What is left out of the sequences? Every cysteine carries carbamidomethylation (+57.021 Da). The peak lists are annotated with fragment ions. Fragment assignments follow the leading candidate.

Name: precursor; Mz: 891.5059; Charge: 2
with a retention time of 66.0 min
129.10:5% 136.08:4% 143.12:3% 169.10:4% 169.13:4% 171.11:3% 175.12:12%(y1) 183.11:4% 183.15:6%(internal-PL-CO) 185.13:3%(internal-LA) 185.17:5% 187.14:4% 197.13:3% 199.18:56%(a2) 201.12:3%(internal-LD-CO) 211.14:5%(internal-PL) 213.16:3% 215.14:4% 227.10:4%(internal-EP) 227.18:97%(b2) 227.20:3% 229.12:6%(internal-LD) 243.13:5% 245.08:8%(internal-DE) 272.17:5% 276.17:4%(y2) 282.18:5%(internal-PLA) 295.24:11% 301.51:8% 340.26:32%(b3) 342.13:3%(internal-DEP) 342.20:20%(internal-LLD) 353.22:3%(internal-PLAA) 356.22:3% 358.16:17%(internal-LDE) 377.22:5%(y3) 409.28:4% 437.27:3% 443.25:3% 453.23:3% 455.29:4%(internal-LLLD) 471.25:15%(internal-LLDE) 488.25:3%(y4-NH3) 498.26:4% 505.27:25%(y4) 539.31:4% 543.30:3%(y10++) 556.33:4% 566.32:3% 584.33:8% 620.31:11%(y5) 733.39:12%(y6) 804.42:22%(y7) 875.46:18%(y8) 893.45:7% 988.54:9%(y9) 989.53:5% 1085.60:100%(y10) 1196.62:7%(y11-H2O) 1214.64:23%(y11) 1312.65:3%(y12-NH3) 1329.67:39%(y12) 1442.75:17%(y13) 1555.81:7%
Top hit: LLLLDEPLAALDQTTR - 99%
Molecular formula: C79H136N20O26; Theoretical neutral mass: 1780.9935 Da; Error: +2.1 ppm; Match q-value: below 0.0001

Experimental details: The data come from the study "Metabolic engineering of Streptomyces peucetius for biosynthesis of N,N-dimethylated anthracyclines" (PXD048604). Organism(s): Streptomyces peucetius subsp. caesius. Digestion of the proteins employed trypsin. The peptide ions were fragmented by HCD; the mass spectrometer was Q Exactive HF.